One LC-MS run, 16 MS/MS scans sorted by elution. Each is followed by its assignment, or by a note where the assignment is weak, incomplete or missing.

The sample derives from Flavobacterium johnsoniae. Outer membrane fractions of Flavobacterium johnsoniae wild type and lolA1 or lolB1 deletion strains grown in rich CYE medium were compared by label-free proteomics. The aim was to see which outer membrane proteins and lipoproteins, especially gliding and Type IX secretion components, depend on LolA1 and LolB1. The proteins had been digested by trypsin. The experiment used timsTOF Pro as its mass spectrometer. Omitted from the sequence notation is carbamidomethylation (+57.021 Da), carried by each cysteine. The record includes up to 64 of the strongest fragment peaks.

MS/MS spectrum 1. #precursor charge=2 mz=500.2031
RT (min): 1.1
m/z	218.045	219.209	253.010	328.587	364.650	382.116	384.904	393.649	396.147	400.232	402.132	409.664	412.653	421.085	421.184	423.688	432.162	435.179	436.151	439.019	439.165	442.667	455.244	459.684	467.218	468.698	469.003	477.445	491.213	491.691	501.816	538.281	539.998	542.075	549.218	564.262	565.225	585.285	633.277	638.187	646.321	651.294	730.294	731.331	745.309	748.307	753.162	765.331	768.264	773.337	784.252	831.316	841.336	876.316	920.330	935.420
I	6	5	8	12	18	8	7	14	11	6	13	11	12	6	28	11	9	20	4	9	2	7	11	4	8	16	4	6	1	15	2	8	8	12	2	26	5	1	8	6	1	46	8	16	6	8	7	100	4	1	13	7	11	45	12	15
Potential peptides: {"SM[Oxidation]NSGGGSMR": "90%"}
Calculated monoisotopic mass: 998.3910 Da
Precursor mass error: +0.7 ppm
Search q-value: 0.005
Marked peaks:
436.151 → b4
491.691 → p-NH3^2+
564.262 → y6
633.277 → y7-H2O
651.294 → y7
748.307 → y8-NH3
765.331 → y8

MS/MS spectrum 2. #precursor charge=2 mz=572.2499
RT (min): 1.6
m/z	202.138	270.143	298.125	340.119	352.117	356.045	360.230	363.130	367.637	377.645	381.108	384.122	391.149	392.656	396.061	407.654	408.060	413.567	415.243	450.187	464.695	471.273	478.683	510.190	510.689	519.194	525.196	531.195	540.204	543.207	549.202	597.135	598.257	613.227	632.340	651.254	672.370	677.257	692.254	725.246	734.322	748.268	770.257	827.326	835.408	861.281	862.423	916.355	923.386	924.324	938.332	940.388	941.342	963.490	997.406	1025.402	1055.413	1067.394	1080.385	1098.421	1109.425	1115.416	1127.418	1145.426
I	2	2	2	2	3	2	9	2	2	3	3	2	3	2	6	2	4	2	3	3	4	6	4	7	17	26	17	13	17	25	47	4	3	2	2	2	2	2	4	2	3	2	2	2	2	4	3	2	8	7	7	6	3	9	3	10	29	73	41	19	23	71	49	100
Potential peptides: unassigned

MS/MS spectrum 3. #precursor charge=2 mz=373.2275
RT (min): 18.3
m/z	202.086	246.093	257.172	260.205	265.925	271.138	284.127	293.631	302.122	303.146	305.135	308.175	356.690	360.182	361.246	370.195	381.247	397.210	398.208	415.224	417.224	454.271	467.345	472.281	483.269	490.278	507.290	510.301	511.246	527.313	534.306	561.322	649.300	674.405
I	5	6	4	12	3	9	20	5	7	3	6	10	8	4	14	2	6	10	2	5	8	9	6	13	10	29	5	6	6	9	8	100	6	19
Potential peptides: {"ALAETLK": "80%", "something unlisted": "20%"}
Marked peaks:
361.246 → y3
472.281 → y4-H2O
490.278 → y4
561.322 → y5
674.405 → y6

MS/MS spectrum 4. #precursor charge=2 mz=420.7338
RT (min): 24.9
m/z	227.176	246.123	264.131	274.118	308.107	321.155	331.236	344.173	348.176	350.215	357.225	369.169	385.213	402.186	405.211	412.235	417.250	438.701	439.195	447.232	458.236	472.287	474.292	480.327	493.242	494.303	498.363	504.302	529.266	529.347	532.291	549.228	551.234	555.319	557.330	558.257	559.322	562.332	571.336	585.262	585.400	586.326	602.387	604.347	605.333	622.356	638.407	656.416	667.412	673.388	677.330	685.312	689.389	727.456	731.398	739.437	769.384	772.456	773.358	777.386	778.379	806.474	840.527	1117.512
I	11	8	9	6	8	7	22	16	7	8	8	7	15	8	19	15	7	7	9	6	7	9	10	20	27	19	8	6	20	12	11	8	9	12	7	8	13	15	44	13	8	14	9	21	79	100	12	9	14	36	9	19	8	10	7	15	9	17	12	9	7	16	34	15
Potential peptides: {"AFQYLAK": "80%", "something unlisted": "20%"}
Marked peaks:
331.236 → y3
385.213 → y6^2+
405.211 → int. QYL
439.195 → int. FQY
494.303 → y4
605.333 → y5-NH3
622.356 → y5
677.330 → b6-NH3

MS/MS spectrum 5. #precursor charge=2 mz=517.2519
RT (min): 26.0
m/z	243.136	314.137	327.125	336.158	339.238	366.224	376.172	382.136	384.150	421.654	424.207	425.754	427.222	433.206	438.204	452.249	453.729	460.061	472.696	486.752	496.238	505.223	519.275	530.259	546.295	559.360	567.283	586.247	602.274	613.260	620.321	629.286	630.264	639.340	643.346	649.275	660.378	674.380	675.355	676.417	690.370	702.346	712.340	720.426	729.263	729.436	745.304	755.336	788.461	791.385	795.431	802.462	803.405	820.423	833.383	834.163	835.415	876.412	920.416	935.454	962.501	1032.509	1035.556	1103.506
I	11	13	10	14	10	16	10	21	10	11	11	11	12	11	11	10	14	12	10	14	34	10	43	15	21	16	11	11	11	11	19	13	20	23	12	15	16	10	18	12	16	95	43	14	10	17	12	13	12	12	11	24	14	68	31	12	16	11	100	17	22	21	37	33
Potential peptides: {"ISMTAYYGK": "85%", "something unlisted": "15%"}
Calculated monoisotopic mass: 1032.4950 Da
Precursor mass error: -5.6 ppm
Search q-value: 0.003
Protein match: Uncharacterized iron-regulated membrane protein (SAMN05444388_101699, A0A1M5H4S3)
Organism: Flavobacterium johnsoniae
Marked peaks:
433.206 → b4
530.259 → y4
702.346 → y6
833.383 → y7
920.416 → y8

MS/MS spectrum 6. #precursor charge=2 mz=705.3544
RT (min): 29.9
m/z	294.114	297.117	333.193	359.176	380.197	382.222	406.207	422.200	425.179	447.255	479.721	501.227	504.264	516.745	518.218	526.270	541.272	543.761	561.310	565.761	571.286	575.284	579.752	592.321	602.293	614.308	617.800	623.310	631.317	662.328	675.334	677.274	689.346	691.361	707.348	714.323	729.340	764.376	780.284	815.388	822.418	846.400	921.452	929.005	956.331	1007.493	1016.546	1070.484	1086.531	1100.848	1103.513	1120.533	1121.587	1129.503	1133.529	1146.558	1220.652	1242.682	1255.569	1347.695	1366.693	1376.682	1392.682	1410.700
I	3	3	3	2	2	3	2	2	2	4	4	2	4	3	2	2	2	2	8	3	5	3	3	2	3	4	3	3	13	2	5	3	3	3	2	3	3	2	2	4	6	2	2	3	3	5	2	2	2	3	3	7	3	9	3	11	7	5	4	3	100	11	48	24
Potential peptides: {"MDLSAIGAFEEVK": "45%", "something unlisted": "55%"}
Marked peaks:
504.264 → y4
518.218 → b5
631.317 → b6

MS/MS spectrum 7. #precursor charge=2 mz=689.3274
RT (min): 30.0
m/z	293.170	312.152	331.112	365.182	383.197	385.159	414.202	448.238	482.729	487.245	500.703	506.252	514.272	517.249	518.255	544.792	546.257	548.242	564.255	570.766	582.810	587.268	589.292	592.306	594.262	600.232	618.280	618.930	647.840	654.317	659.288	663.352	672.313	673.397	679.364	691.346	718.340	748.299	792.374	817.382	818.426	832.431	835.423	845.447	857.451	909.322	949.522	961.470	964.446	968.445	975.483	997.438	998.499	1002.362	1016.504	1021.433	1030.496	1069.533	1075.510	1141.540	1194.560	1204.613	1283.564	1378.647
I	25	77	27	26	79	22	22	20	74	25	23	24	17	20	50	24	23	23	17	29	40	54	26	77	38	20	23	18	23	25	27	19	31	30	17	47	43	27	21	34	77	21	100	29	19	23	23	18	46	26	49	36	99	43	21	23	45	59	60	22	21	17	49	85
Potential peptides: {"GVEQFVMGM[Oxidation]AHR": "80%", "GVEQFVM[Oxidation]GMAHR": "5%"}
The site of the modification is ambiguous.
Marked peaks, assuming the first:
414.202 → b4
482.729 → y8^2+
587.268 → y5
654.317 → y6-CH4SO
817.382 → y7
964.446 → y8

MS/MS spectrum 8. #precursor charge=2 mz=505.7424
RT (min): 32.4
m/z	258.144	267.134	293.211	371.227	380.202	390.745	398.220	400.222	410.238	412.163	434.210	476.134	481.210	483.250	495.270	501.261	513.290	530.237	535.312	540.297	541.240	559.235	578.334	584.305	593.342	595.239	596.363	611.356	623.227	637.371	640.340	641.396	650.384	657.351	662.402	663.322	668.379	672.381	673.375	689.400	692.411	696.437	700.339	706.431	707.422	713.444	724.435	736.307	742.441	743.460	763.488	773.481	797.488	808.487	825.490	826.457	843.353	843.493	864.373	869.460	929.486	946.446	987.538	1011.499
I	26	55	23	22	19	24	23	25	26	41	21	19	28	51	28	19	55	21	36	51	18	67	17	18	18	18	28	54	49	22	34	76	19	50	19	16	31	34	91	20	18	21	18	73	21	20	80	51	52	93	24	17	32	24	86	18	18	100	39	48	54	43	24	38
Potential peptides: no confident match

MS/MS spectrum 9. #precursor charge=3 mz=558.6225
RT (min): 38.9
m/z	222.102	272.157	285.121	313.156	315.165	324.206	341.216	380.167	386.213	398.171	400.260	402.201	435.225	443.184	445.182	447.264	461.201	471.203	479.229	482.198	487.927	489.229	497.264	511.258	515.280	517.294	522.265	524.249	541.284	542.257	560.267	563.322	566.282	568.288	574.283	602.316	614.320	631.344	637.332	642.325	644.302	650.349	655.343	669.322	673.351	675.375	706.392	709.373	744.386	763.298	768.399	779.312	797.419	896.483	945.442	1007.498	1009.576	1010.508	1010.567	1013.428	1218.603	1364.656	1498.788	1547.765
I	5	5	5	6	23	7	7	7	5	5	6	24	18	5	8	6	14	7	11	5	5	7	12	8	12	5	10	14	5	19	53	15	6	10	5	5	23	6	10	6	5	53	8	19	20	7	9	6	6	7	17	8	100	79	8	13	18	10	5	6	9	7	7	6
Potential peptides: not identified

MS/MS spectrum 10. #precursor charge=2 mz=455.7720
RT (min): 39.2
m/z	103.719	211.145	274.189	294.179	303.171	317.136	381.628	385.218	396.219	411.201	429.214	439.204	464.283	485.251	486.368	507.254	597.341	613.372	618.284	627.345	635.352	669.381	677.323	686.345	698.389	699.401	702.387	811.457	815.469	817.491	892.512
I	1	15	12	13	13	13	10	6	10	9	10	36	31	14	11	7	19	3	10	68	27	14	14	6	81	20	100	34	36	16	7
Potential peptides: {"VLAYFGLK": "75%", "something unlisted": "25%"}
Marked peaks:
464.283 → y4
627.345 → y5
698.389 → y6
811.457 → y7

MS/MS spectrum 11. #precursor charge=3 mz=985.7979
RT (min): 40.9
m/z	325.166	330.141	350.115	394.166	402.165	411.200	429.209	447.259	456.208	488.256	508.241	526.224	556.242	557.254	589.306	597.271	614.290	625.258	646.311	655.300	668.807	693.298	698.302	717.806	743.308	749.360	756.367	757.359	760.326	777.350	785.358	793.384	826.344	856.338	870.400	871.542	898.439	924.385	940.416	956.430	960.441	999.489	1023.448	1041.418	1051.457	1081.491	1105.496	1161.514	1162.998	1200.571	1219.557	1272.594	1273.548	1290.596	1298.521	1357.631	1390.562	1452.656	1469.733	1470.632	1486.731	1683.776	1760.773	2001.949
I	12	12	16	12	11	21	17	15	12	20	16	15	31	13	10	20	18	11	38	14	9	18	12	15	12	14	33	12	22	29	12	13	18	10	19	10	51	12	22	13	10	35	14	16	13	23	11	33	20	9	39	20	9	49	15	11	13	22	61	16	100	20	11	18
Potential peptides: {"GNASVNAYYQADNTPVAGYTAATVYMDK": "90%"}
Calculated monoisotopic mass: 2954.3393 Da
Precursor mass error: +11.0 ppm
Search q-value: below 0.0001
Protein match: TonB-dependent Receptor Plug Domain (SAMN05444388_10978, A0A1M5S0F2)
Organism: Flavobacterium johnsoniae
Marked peaks:
330.141 → b4
402.165 → int. ADNT
411.200 → b5-H2O
429.209 → b5
526.224 → b6-NH3
556.242 → y4
597.271 → b7-NH3
614.290 → b7
655.300 → y5
749.360 → a8
756.367 → y6
760.326 → b8-NH3
777.350 → b8
898.439 → y8
940.416 → b9
999.489 → y9
1051.457 → b10-NH3
1081.491 → y20-NH3^2+
1219.557 → y11
1272.594 → y12-H2O
1290.596 → y12
1486.731 → y14
1683.776 → y16-H2O

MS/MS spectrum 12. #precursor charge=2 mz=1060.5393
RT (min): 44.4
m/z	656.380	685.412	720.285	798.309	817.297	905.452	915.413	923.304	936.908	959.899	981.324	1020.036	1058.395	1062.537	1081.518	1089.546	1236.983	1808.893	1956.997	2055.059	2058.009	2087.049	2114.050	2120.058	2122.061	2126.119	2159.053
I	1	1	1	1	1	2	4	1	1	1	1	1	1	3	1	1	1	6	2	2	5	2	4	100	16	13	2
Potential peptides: {"YKGDGMYVGVTPALFINM[Oxidation]K": "40%", "YKGDGM[Oxidation]YVGVTPALFINMK": "20%", "something unlisted": "40%"}
The site of the modification is ambiguous.
Marked peaks, assuming the first:
798.309 → b7-NH3
905.452 → b17-NH3^2+
1808.893 → b17-H2O
1956.997 → y18
2120.058 → p

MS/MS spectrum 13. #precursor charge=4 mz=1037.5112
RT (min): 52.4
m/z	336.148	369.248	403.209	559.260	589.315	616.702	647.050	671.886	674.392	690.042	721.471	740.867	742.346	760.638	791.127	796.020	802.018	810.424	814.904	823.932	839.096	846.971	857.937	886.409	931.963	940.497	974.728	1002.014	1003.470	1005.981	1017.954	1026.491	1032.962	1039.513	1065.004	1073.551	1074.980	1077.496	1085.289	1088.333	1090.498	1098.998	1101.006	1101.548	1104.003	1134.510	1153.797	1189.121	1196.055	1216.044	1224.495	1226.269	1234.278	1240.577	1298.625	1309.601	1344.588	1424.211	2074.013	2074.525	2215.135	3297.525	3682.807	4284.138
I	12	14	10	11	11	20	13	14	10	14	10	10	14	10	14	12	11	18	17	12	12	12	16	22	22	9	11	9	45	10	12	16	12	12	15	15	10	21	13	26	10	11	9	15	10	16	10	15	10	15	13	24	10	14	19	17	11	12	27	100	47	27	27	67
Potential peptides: unknown

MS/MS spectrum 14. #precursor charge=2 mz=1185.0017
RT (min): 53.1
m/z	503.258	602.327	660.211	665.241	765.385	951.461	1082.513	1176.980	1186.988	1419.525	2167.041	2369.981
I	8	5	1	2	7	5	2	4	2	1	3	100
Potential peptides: {"AENDYATEDFMMWYVAEQR": "90%"}
Calculated monoisotopic mass: 2367.9776 Da
Precursor mass error: +4.7 ppm
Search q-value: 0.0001
Protein match: Ferritin (SAMN05444388_109126, A0A1M5S586)
Organism: Flavobacterium johnsoniae
Marked peaks:
503.258 → y4
602.327 → y5
765.385 → y6
951.461 → y7
1082.513 → y8

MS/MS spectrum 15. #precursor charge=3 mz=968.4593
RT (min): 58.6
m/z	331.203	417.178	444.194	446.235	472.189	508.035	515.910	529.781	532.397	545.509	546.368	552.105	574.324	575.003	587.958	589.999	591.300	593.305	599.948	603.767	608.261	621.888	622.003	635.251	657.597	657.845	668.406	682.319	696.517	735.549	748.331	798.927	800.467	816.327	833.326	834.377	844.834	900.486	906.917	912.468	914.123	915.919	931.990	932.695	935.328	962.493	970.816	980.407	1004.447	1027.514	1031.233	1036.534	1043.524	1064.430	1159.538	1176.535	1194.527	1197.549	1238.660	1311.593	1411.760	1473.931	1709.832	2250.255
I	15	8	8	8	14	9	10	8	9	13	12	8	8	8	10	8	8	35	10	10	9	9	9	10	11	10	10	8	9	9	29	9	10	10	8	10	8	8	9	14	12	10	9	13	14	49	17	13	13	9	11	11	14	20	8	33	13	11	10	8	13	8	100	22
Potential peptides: {"LM[Oxidation]NTENNFTLPGADMYLGAQLFDGVR": "90%"}
Calculated monoisotopic mass: 2902.3630 Da
Precursor mass error: -2.4 ppm
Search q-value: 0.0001
Protein match: Porin (SAMN05444388_101124, A0A1M5FVJ1)
Organism: Flavobacterium johnsoniae
Marked peaks:
331.203 → y3
446.235 → y4
529.781 → y10-NH3^2+
593.305 → y5
635.251 → int. PGADMY
816.327 → b7-NH3
962.493 → y9
980.407 → b8
1027.514 → y19-NH3^2+
1064.430 → b9-NH3
1176.535 → b10-H2O
1194.527 → b10
1238.660 → y11
1709.832 → y16

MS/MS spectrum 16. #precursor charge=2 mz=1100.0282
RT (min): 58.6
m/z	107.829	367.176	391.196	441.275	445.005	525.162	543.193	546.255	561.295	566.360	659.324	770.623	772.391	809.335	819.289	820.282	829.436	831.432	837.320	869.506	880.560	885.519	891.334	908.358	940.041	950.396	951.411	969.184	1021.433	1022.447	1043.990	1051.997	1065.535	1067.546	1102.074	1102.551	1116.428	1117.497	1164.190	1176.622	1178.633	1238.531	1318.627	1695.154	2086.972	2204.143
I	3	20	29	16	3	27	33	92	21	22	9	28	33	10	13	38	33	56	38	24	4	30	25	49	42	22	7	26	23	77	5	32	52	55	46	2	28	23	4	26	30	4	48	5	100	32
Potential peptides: unknown